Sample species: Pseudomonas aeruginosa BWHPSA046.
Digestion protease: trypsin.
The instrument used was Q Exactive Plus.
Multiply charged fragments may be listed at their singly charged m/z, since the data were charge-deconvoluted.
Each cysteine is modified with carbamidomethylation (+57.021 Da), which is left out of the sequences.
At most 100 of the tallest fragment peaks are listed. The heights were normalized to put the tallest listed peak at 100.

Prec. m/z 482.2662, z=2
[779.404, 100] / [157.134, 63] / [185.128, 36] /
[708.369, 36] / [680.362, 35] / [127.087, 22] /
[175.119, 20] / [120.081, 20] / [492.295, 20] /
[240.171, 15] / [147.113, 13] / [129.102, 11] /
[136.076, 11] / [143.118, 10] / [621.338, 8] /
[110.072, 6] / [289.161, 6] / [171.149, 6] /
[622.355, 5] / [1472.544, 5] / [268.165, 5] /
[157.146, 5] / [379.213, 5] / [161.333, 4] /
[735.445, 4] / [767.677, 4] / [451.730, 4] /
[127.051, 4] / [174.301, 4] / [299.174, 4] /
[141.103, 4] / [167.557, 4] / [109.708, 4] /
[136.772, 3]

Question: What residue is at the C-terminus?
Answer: It is arginine (R).

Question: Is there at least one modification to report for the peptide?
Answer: No, none.

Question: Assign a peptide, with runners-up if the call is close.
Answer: ALASELFGR
Certainty: high

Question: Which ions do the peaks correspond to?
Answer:
120.081  imm F
157.134  a2
175.119  y1
185.128  b2
379.213  y3
492.295  y4
621.338  y5
708.369  y6
779.404  y7

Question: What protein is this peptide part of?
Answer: Type VI secretion system component TssA1 (tssA1, Q9I750), residues 59 to 67.

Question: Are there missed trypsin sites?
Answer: Count: 0.